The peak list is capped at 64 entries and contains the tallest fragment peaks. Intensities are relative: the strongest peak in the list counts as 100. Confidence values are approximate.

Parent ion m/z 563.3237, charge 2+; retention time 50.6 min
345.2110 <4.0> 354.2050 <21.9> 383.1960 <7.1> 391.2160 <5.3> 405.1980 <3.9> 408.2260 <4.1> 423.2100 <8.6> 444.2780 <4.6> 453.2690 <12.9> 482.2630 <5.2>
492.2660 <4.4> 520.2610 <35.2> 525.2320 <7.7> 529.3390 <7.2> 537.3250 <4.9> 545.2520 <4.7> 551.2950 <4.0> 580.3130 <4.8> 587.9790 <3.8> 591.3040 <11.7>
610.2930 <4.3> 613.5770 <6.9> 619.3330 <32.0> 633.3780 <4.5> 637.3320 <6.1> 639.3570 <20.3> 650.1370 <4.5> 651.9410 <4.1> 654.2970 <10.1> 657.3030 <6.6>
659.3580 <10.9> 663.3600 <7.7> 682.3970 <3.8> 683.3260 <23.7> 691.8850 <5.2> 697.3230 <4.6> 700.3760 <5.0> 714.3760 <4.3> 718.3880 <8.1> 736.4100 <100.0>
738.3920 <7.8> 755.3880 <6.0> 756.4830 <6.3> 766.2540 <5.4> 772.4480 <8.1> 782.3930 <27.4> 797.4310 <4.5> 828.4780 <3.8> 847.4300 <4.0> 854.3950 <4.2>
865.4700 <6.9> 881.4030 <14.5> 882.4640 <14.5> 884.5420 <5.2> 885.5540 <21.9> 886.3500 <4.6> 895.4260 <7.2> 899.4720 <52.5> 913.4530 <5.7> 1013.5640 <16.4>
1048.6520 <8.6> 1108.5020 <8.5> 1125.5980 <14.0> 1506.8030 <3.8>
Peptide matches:
#1 LIYPWVHVV (very strong, 99%)
Explained intensity: 42% | Backbone bonds with an ion: 5 of 8 | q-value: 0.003 | Source protein: BLOC-2 complex member HPS3 (HPS3, Q969F9) | Protein positions: 836-844 | Species: Homo sapiens | Observed mass: 1124.633 Da | Order not fixed by the main ion series: H7-V9
Ion assignments: 354.2050 y3; 423.2100 internal-WVH; 453.2690 y4; 520.2610 internal-PWVH; 619.3330 internal-PWVHV; 639.3570 y5; 736.4100 y6; 772.4480 b6; 899.4720 y7

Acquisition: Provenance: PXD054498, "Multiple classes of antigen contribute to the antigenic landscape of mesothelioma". Organism of origin: Homo sapiens. Conditions of this sample: material: pleural effusion cells; clinical group: epithelioid malignant pleural mesothelioma; extract: HLA class I peptides (W6/32 immunoprecipitation). The workflow contained no protease digestion step. The spectra were recorded on Bruker Daltonics timsTOF series.